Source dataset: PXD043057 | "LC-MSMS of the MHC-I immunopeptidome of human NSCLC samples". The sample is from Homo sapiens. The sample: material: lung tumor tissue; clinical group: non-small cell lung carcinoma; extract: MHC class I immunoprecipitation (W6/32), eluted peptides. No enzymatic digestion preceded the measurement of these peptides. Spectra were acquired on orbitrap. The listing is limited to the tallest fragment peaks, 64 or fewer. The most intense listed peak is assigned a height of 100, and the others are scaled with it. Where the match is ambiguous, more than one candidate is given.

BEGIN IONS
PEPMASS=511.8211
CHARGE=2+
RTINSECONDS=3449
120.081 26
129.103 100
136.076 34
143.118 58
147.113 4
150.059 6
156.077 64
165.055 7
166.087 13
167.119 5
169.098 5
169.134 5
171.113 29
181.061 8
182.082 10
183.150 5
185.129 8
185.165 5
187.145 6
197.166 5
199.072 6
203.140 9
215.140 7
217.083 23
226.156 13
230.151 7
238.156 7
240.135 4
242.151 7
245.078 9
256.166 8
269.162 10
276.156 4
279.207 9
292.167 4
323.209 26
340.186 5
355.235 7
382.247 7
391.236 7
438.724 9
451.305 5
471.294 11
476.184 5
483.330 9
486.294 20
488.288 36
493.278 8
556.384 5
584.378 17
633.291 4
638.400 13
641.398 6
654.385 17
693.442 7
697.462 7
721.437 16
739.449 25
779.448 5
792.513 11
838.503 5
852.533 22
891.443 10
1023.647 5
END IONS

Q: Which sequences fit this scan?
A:
* AVLTKQLLH: 99%

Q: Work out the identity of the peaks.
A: 143.118 a_2 | 156.077 y_1 | 171.113 b_2 | 269.162 y_2 | 355.235 int QLL | 382.247 y_3 | 471.294 int LTKQ | 483.330 int KQLL | 493.278 y_4-NH3 | 638.400 y_5 | 641.398 b_6 | 721.437 y_6-H2O | 739.449 y_6 | 852.533 y_7
Probable co-eluting peptide: DEYKPPKF (2+, m/z 512.26): 166.087 y_1 | 245.078 b_2 | 391.236 y_3 | 488.288 y_4 | 633.291 b_5 | 779.448 y_6